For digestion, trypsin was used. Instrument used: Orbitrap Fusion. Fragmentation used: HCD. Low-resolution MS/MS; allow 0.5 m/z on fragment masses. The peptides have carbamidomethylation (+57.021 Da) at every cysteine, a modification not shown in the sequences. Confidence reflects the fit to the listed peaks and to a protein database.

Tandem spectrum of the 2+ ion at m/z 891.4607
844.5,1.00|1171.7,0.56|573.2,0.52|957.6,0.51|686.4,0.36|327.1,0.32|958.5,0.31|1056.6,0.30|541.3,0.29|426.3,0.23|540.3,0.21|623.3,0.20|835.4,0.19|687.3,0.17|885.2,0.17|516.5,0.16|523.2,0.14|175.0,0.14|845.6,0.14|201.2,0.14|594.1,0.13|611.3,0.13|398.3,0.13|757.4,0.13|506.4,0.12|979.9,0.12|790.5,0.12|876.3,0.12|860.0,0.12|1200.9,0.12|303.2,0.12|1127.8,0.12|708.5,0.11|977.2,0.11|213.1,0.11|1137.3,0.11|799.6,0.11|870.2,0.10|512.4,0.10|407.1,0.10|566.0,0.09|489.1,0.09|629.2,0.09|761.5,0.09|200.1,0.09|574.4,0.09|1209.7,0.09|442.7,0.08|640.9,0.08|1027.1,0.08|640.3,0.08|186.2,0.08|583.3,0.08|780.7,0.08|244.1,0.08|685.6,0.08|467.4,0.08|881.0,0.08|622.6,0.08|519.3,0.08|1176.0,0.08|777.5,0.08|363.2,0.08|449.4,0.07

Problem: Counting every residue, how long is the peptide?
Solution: It has 17 residues.

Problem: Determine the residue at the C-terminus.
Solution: That is arginine (R).

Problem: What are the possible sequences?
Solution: ANPDNVDVISALGNVQR
P(correct): 99%

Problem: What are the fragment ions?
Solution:
175.0 → y1
303.2 → y2
573.2 → y5
686.4 → y6
757.4 → y7
844.5 → y8
957.6 → y9
1056.6 → y10
1171.7 → y11
186.2 → b2
398.3 → b4
512.4 → b5
611.3 → b6
1209.7 → b12
583.3 → a6
687.3 → y6 13C
845.6 → y8 13C
958.5 → y9 13C